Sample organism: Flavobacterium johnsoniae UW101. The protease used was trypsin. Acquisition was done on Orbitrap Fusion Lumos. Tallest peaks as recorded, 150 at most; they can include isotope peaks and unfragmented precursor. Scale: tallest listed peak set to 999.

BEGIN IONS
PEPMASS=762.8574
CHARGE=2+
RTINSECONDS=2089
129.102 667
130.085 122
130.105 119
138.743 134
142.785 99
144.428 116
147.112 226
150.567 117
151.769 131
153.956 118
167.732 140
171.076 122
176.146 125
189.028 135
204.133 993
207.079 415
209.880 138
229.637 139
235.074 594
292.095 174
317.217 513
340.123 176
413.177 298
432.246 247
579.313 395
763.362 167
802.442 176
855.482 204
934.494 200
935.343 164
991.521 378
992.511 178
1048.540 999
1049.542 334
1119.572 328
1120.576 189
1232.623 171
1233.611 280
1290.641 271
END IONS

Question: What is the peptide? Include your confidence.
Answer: M(ox)SGGGAGGGGQIFN(deam)IGK
P(correct): 99%

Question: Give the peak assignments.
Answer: 147.11: y1; 204.13: y2; 317.22: y3; 432.25: y4; 579.31: y5; 934.49: y9; 991.52: y10; 1048.54: y11; 1119.57: y12; 1233.61: y14; 1290.64: y15; 235.07: b2; 292.10: b3; 129.10: y1-18; 130.09: y1-17; 171.08: b2-64; 413.18: b6-64; 207.08: a2; 130.11: y1-18 isotope; 1049.54: y11 isotope; 1120.58: y12 isotope

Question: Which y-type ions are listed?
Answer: y1, y2, y3, y4, y5, y9, y10, y11, y12, y14 and y15.

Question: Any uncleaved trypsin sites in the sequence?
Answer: Missed cleavages: none.